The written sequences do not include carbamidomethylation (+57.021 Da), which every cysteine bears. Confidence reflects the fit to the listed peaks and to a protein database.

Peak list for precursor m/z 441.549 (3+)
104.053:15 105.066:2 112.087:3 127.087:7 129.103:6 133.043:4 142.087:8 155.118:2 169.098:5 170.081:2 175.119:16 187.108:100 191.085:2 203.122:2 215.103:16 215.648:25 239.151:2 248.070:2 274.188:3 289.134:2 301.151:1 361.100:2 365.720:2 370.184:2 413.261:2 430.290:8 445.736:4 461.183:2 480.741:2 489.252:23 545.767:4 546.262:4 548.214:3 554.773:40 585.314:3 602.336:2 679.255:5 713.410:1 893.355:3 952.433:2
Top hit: DVMSCKGDVRR (99%)
Calculated mass: 1321.6231 Da
Matched intensity: 84%
From protein: Uncharacterized protein (LtaPh_2409400, A0A640KIQ3)
Residues: 128-138
Assigned peaks:
m/z 104.05: imm(M)
m/z 112.09: imm(R-NH3)
m/z 133.04: imm(C(cam))
m/z 175.12: y1
m/z 187.11: a2
m/z 215.10: b2
m/z 215.65: y3^2
m/z 248.07: int SC
m/z 289.13: int CK
m/z 301.15: int KGD
m/z 365.72: y6^2
m/z 370.18: y9^3
m/z 413.26: y3-NH3
m/z 430.29: y3
m/z 445.74: y7^2
m/z 461.18: int CKGD
m/z 480.74: y8-NH3^2
m/z 489.25: y8^2
m/z 545.77: y9-H2O^2
m/z 546.26: y9-NH3^2
m/z 554.77: y9^2
m/z 585.31: y5-NH3
m/z 602.34: y5
m/z 713.41: y6-NH3
m/z 893.36: b8

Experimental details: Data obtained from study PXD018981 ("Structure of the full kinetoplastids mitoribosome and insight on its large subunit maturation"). The study's record names Leishmania tarentolae and Trypanosoma cruzi cruzi. Protein digestion was performed with trypsin. Fragmentation: HCD; instrument: Q Exactive.